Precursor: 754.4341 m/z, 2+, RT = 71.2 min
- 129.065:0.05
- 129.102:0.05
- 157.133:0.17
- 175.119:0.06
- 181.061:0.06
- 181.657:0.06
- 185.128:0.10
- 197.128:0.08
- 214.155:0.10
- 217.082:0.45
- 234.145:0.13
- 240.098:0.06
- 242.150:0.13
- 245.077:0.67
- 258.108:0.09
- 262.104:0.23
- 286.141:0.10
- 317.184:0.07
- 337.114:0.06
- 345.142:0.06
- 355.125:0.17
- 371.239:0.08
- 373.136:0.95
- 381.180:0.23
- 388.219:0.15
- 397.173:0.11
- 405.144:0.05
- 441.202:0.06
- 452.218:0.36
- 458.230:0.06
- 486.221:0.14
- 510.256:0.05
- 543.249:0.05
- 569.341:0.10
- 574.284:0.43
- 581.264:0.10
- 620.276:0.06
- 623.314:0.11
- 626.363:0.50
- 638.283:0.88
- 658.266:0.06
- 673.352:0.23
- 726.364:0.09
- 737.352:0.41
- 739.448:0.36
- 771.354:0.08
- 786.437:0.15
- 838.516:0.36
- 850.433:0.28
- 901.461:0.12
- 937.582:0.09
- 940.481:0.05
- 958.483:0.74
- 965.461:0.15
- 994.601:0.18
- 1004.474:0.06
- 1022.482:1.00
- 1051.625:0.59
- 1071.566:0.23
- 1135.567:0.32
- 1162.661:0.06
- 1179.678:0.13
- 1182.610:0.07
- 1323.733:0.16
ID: ALGSQGGVVLGPTPVR 99%
Elemental formula: C66H114N20O20; Bonds covered: 12 of 15; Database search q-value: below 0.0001; From protein: 8-amino-7-oxononanoate synthase 1 (bioF1, P9WQ87); Position in protein: 240-255; Protein's organism: Mycobacterium tuberculosis; Precursor neutral mass: 1506.854 Da
Peak labels:
157.133: a2
175.119: y1
185.128: b2
214.155: a3
242.150: b3
371.239: y3
569.341: y5
626.363: y6
739.448: y7
838.516: y8
937.582: y9
994.601: y10
1051.625: y11
1162.661: y12-NH3
1179.678: y12
1323.733: y14
Probably mixed in: DEQIGDLVGEAM(+15.99)SK, charge 2, m/z 754.35; its peaks: y2 234.145, b2 245.077, b3 373.136, y3 381.180, y4 452.218, b4 486.221, y5 581.264, y6 638.283, b6 658.266, y7 737.352, b7 771.354, y8 850.433, y9 965.461, y10 1022.482, y11 1135.567

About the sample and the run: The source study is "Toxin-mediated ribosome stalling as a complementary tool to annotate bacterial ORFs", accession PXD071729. This sample is of Mycobacterium tuberculosis H37Rv origin. Peptides were produced with trypsin as the protease. Instrument used: Orbitrap Eclipse.